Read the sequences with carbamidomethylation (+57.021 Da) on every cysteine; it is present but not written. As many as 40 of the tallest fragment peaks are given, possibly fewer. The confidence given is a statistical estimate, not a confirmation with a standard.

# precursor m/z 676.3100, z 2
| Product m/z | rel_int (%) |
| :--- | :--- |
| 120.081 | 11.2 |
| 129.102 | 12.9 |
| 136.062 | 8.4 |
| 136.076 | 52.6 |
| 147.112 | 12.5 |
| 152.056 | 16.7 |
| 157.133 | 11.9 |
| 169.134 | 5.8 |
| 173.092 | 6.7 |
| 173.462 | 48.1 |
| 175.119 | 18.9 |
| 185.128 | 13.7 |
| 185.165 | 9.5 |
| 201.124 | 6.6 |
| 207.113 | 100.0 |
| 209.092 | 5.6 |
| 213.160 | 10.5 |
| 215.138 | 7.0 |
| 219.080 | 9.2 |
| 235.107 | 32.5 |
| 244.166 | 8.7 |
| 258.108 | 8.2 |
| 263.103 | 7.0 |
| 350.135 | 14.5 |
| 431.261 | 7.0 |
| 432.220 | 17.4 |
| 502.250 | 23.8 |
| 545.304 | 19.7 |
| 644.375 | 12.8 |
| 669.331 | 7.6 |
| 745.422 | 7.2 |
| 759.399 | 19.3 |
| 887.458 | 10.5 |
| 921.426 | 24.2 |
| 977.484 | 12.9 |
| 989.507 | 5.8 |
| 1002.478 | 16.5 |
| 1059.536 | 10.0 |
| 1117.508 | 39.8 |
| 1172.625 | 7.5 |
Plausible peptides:
1. AYDDQDVIQER (confidence 99%)
Molecular formula: C56H86N16O23
Calculated mass: 1350.6052 Da
Precursor mass error: +0.2 ppm
Share of listed intensity explained: 56%
Backbone bonds with an ion: 8 of 10
Observed mass: 1350.605 Da
Cleavage: one end was not made by the enzyme
Peak labels:
  207.11 a2
  136.08 Imm-Y
  1117.51 y9
  235.11 b2
  545.30 y4
  759.40 y6
  175.12 y1
  432.22 y3
  1002.48 y8
  350.14 b3
  644.38 y5
  213.16 int(VI)
  887.46 y7
  185.17 int(VI-CO)
  258.11 int(QE)

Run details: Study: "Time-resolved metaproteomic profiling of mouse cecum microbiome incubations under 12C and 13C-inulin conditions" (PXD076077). The sample was digested using trypsin. Instrument: Orbitrap Fusion (fragmentation by HCD).